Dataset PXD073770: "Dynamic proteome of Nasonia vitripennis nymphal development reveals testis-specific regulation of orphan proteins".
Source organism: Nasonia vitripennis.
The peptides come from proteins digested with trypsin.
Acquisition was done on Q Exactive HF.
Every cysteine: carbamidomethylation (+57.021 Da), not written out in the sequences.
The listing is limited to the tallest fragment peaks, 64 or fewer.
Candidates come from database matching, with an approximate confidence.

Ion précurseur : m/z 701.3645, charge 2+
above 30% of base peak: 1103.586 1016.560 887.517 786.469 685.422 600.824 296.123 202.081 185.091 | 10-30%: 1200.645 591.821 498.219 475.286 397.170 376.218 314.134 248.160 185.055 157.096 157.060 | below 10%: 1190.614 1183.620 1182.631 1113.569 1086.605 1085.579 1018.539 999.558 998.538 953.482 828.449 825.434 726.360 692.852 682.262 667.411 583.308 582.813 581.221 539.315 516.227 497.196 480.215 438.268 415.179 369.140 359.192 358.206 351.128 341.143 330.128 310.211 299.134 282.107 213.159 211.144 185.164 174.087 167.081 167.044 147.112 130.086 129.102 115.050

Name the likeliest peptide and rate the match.
SNPSETTPLVQTK
Assignment confidence: confident

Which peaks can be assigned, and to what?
{"147.112": "y1", "248.160": "y2", "376.218": "y3", "475.286": "y4", "685.422": "y6", "786.469": "y7", "887.517": "y8", "1016.560": "y9", "1103.586": "y10", "1200.645": "y11", "600.824": "y11++", "202.081": "b2", "299.134": "b3", "129.102": "y1-H2O", "130.086": "y1-NH3", "358.206": "y3-H2O", "359.192": "y3-NH3", "667.411": "y6-H2O", "998.538": "y9-H2O", "1085.579": "y10-H2O", "1182.631": "y11-H2O", "1183.620": "y11-NH3", "591.821": "y11-H2O++", "185.055": "b2-NH3", "282.107": "b3-NH3", "369.140": "b4-NH3", "497.196": "b5-H2O", "174.087": "a2", "692.852": "p-NH3++", "157.096": "PS-CO internal", "167.081": "PS-H2O internal", "185.091": "PS internal", "185.164": "LV-CO internal", "211.144": "PL internal", "213.159": "LV internal", "296.123": "PSE-H2O internal", "310.211": "PLV internal", "314.134": "PSE internal", "415.179": "PSET internal", "438.268": "PLVQ internal", "516.227": "PSETT internal", "539.315": "PLVQT internal"}